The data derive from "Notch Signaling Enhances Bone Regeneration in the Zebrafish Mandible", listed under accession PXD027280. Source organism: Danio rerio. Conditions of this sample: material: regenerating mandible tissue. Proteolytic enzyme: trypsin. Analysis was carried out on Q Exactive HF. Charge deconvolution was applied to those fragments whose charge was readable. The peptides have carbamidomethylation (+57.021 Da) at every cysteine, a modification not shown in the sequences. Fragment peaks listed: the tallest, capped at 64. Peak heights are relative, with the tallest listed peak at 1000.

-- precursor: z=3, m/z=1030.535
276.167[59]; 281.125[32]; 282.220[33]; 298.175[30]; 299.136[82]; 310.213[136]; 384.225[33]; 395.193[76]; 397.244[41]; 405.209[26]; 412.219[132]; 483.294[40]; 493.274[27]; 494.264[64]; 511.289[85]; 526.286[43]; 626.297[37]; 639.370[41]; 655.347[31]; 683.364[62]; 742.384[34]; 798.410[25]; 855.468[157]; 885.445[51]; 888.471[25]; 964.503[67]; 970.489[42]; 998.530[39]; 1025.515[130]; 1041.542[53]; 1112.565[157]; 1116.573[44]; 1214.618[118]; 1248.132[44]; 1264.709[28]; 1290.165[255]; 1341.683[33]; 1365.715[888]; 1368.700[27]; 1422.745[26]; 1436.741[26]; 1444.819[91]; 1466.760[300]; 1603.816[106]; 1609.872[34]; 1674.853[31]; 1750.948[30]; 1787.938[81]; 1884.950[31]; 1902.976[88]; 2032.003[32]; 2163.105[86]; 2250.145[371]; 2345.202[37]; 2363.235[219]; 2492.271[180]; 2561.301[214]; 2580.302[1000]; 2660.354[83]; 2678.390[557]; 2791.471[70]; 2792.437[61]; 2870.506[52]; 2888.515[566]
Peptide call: NSPLVSELSLFDIAHTPGVAADLSHIETR
Est. probability: 99%
Modifications: none; Molecular formula: C136H217N37O45; Bond coverage: 23 of 28; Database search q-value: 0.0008; Species: Danio rerio; Neutral mass: 3088.583 Da; Order not shown by the fragments: N1-S2, P17-V19, H25-I26, T28-R29
Identified fragments: y2 276.167, b3-18 281.125, internal SPL 298.175, b3 299.136, internal PLV 310.213, a4 384.225, b4-17 395.193, internal SPLV 397.244, y3 405.209, b4 412.219, a5 483.294, b5-18 493.274, b5-17 494.264, b5 511.289, internal PLVSE 526.286, internal PLVSEL 639.370, y5 655.347, y13(2+) 683.364, y6 742.384, y7 855.468, y8 970.489, y19(2+) 1025.515, y9 1041.542, y10 1112.565, y21-18(2+) 1116.573, y24(2+) 1290.165, y13 1365.715, y14 1466.760, y15 1603.816, y16 1674.853, y17 1787.938, y18-18 1884.950, y18 1902.976, y20 2163.105, y21 2250.145, y22-18 2345.202, y22 2363.235, y23 2492.271, y24-18 2561.301, y25-18 2660.354, y25 2678.390, y26 2791.471, y27-18 2870.506, y27 2888.515